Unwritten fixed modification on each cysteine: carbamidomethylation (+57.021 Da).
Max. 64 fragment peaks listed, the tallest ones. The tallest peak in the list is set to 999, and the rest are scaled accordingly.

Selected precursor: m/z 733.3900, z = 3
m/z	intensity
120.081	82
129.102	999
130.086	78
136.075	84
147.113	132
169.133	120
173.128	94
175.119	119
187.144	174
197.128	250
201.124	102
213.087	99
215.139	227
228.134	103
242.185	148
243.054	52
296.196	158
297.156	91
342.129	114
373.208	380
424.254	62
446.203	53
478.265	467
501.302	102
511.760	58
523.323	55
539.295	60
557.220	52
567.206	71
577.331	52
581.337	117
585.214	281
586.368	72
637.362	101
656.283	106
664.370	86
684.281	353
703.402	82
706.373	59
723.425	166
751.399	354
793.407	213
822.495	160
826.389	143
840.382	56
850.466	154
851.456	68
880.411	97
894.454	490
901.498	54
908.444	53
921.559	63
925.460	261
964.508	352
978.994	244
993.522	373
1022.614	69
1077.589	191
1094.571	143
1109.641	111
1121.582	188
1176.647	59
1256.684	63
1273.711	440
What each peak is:
ion	m/z
y1	147.113
y3	373.208
y4	501.302
y5	664.370
y6	751.399
y7	850.466
y8	964.508
y9	1077.589
y9++	539.295
y11	1273.711
y11++	637.362
y18++	978.994
b2	242.185
b8	826.389
b9	925.460
b10++	511.760
b11	1121.582
y1-H2O	129.102
y1-NH3	130.086
y11-NH3	1256.684
VPV internal	296.196
PDE internal	342.129
PVLN internal	424.254
VSYK internal	478.265
PVLNV internal	523.323
PDEGGE internal	585.214
imm(Y)	136.075
Top candidate: LKPDEGGEVPVLNVSYKPQ[+0.9840]K, 0.99
Error: -6.8 ppm
Matched intensity: 55%
Cleavages seen: 12 of 19
Source protein: ATP-binding cassette sub-family E member 1 (ABCE1, P61221)
Protein positions: 396-415
Measured neutral mass: 2197.148 Da

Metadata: Sample source (organism): Homo sapiens. The sample: run type: fraction series; strain: HEK293; material: cells; dose: 250 µg peptide; fraction: 05. Digest: trypsin. Fragmentation mode: HCD.